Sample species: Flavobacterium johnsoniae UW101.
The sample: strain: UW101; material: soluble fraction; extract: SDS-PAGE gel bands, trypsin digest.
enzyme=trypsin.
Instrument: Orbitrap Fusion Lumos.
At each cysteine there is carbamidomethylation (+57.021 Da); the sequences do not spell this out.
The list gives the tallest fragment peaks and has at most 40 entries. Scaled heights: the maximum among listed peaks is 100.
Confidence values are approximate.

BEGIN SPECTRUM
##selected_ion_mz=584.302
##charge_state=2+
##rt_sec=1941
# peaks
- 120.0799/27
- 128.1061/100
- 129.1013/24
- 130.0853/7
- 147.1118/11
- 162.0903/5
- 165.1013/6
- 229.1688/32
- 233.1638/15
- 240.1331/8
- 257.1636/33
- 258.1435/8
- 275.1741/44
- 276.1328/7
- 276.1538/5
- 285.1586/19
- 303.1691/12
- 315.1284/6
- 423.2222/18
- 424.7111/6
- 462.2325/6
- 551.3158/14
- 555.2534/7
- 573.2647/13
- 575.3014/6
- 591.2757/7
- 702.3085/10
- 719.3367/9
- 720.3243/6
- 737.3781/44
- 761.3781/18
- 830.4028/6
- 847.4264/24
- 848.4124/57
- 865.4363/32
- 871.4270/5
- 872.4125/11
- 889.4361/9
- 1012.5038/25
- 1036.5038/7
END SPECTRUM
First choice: [Acetyl]-IFQGEKFEK
Probability correct: 85%
Modifications: acetylation on the N-terminus
Calculated mass: 1166.5972 Da
Bond coverage: 7 of 8
Protein's organism: Flavobacterium johnsoniae
Measured neutral mass: 1166.589 Da
Peak assignments: 120.08 (Imm-F) | 128.11 (a1) | 129.10 (y1-H2O) | 130.09 (y1-NH3) | 147.11 (y1) | 258.14 (y2-H2O) | 275.17 (a2) | 276.13 (internal-FQ) | 276.15 (y2) | 285.16 (b2-H2O) | 303.17 (b2) | 315.13 (internal-QGE) | 423.22 (y3) | 424.71 (y7-NH3++) | 462.23 (internal-GEKF) | 551.32 (y4) | 575.30 (prec-H2O++) | 737.38 (y6) | 847.43 (y7-H2O) | 848.41 (y7-NH3) | 865.44 (y7) | 1012.50 (y8)